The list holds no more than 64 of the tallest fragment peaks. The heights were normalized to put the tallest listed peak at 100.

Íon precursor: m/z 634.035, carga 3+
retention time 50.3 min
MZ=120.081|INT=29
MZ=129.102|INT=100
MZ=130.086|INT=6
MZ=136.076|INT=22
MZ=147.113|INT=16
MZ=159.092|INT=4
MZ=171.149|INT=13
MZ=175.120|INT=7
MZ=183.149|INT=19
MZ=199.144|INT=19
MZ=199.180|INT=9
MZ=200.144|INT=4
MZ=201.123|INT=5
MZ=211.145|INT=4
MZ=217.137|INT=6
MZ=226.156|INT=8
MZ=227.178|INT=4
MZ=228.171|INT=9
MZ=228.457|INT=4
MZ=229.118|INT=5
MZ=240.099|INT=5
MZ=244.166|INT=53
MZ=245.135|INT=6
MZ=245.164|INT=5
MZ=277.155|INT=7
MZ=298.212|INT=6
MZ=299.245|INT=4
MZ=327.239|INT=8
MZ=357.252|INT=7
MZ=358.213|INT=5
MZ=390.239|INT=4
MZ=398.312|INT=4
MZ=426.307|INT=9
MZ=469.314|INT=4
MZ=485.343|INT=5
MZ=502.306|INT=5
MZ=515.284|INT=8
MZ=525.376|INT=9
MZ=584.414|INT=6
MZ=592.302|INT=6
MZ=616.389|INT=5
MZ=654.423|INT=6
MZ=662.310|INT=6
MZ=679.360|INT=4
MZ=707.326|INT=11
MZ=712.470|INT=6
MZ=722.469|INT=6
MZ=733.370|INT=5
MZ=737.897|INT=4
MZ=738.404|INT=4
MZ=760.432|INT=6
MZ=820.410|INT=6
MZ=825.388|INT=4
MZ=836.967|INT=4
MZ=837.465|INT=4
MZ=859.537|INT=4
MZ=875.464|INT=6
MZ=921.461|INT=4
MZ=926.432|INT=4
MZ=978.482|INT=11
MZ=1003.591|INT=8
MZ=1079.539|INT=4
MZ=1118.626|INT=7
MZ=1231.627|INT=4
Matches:
  KVVVVEQN(deam)GSFQVKIPK (confidence 0.99)
PTMs: deamidation on N8 | Chemical formula: C87H146N22O25 | Monoisotopic mass: 1899.0829 Da | Share of listed intensity explained: 58% | Bonds covered: 14 of 16 | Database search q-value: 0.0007 | From protein: Zinc finger protein 740 (ZNF740, Q8NDX6) | Taxon: Homo sapiens | Precursor neutral mass: 1899.083 Da
Matched peaks: immonium F = 120.081 | y1-H2O = 129.102 | y1-NH3 = 130.086 | y1 = 147.113 | b2-NH3 = 211.145 | y2-H2O = 226.156 | b2 = 228.171 | y2 = 244.166 | internal-VVV = 298.212 | a3 = 299.245 | b3 = 327.239 | y3 = 357.252 | a4 = 398.312 | b4 = 426.307 | internal-QVKI = 469.314 | y4 = 485.343 | y9++ = 502.306 | b5 = 525.376 | y5 = 584.414 | b6 = 654.423 | y12-H2O++ = 679.360 | y6 = 712.470 | y13++ = 737.897 | y13++ M+1 = 738.404 | y15++ = 836.967 | y15++ M+1 = 837.465 | y7 = 859.537 | y9 = 1003.591 | y10 = 1118.626

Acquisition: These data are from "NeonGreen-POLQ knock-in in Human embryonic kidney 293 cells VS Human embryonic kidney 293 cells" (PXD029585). This sample is of Homo sapiens origin. Recorded for this sample: strain: HEK-293T; material: nuclear extract; extract: mNeonGreen-Trap immunoprecipitation. Digestion enzyme: trypsin. Spectra were acquired by HCD fragmentation; the instrument was Orbitrap Exploris 480.